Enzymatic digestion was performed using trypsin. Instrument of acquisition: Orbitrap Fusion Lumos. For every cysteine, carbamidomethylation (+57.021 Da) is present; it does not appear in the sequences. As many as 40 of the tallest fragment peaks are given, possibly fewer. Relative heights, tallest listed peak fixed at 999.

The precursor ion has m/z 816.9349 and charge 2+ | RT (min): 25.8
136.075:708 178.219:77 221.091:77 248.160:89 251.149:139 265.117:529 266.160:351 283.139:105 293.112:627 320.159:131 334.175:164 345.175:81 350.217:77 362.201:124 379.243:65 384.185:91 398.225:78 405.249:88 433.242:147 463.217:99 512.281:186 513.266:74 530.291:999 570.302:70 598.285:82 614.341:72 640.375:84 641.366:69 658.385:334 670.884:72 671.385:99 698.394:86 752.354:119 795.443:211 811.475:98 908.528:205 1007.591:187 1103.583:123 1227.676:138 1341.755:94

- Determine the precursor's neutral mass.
  Computed: 1631.855 Da. Method: (m/z − 1.00728) × 2.

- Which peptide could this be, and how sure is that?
  YELGYVLHKPANTK (confidence 0.99)

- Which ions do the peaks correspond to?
  530.291 (y5) | 136.075 (Imm-Y) | 293.112 (b2) | 265.117 (a2) | 266.160 (internal-HK) | 658.385 (y6) | 795.443 (y7) | 908.528 (y8) | 1007.591 (y9) | 512.281 (y5-H2O) | 334.175 (internal-LGY) | 433.242 (y4) | 251.149 (internal-LH) | 1227.676 (y11) | 320.159 (internal-GYV) | 362.201 (y3) | 1103.583 (b9) | 283.139 (internal-PAN) | 671.385 (y12++ 13C) | 463.217 (b4) | 384.185 (internal-PANT) | 248.160 (y2) | 640.375 (y6-H2O) | 345.175 (y3-NH3) | 398.225 (y7++) | 350.217 (internal-VLH) | 221.091 (internal-GY) | 513.266 (y5-NH3) | 614.341 (y11++) | 670.884 (y12++) | 379.243 (internal-LHK)